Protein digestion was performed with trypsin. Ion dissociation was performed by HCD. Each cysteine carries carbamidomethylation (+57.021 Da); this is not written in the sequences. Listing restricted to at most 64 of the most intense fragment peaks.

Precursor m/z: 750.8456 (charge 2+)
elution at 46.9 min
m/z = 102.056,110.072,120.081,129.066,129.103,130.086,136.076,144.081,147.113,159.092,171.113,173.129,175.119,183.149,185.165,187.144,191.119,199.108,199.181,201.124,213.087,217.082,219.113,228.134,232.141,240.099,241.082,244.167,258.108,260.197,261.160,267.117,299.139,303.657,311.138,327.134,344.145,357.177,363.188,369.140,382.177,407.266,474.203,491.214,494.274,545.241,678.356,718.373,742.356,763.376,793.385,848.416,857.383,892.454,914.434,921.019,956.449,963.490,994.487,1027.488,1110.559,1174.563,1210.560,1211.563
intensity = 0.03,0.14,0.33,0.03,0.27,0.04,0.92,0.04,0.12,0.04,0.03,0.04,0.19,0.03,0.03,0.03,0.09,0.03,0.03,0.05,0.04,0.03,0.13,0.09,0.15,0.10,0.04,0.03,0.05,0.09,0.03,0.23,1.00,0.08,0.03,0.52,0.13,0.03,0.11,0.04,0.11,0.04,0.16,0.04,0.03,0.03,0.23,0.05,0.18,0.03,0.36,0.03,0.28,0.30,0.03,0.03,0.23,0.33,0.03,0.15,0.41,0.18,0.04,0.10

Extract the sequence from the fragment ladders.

The precursor has m/z 750.8456 and charge 2+, which gives a neutral mass of 1499.677 Da.

y ladder (C-terminus first), start = water + proton (19.018):
y1 175.119: +156.101 = R
y2 232.141: +57.022 = G
y4 494.274: +262.133 = perhaps V + Y (order unknown)
y6 742.356: +248.082 = perhaps M(+15.99) + T (order unknown)
y7 857.383: +115.027 = D
y8 956.449: +99.066 = V
y9 1027.488: +71.039 = A
y10 1174.563: +147.075 = F
Difference between MH+ and the last y ion: 326.12 = perhaps Y + Y

Beginning at a proton (1.007), read the b ions from the N-terminus:
b2 327.134: +326.127 = perhaps Y + Y
b3 474.203: +147.069 = F
b4 545.241: +71.038 = A

Together the steps give [326.127 Da]FAVD[248.082 Da][262.133 Da]GR, with each open stretch written as its mass.

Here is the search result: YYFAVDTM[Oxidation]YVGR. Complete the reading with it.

326.127: YY, 326.127 by calculation
248.082: TM[Oxidation], 248.083 by calculation
262.133: YV, 262.132 by calculation
Peptide mass: 1499.676 Da (calculated).

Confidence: secure, 99%
Ion assignments: 175.12 [y1], 232.14 [y2], 494.27 [y4], 742.36 [y6], 857.38 [y7], 956.45 [y8], 1027.49 [y9], 1174.56 [y10], 327.13 [b2], 474.20 [b3], 545.24 [b4], 678.36 [y6-CH4SO], 793.39 [y7-CH4SO], 892.45 [y8-CH4SO], 963.49 [y9-CH4SO], 1110.56 [y10-CH4SO], 299.14 [a2], 171.11 [int AV], 191.12 [int FA-CO], 217.08 [int DT], 219.11 [int FA], 311.14 [int YF], 382.18 [int YFA], 120.08 [imm(F)], 136.08 [imm(Y)]